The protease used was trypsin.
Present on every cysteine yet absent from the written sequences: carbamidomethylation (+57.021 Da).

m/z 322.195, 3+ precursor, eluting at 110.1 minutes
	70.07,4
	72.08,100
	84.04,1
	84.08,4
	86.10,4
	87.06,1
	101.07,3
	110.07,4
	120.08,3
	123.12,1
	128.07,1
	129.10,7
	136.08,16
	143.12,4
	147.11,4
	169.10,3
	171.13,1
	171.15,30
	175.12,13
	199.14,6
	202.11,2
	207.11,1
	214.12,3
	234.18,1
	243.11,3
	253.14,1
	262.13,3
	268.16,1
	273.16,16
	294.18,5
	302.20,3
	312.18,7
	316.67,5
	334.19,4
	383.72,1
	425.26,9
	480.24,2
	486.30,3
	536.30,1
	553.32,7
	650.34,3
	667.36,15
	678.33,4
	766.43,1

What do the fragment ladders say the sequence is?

The uncharged mass of the precursor at m/z 322.195 (3+) is 963.563 Da.

The y series is read from the C-terminus and starts from water plus a proton (19.018):
y1 175.12: +156.10 = R
y2 312.18: +137.06 = H
y3 425.26: +113.08 = L/I
y4 553.32: +128.06 = Q
y5 667.36: +114.04 = N
y6 766.43: +99.07 = V
Intact peptide (MH+) less the final y ion: 198.14 = a mass that would fit V + V

These singly charged ions give only part of the sequence: (198.14 Da)VNQLHR. L = Leu or Ile.

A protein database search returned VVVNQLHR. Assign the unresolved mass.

VV accounts for the 198.14 gap (calc. 198.137).
Its calculated mass is 963.561 Da, and the precursor gives 963.563.

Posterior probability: 99%
Interpreted peaks: 175.12 (y1); 312.18 (y2); 425.26 (y3); 553.32 (y4); 667.36 (y5); 334.19 (y5++); 766.43 (y6); 383.72 (y6++); 199.14 (b2); 536.30 (y4-NH3); 650.34 (y5-NH3); 171.15 (a2); 214.12 (internal-VN); 243.11 (internal-NQ); 72.08 (imm(V)); 84.04 (imm(Q-NH3)); 86.10 (imm(L/I)); 87.06 (imm(N)); 101.07 (imm(Q)); 110.07 (imm(H))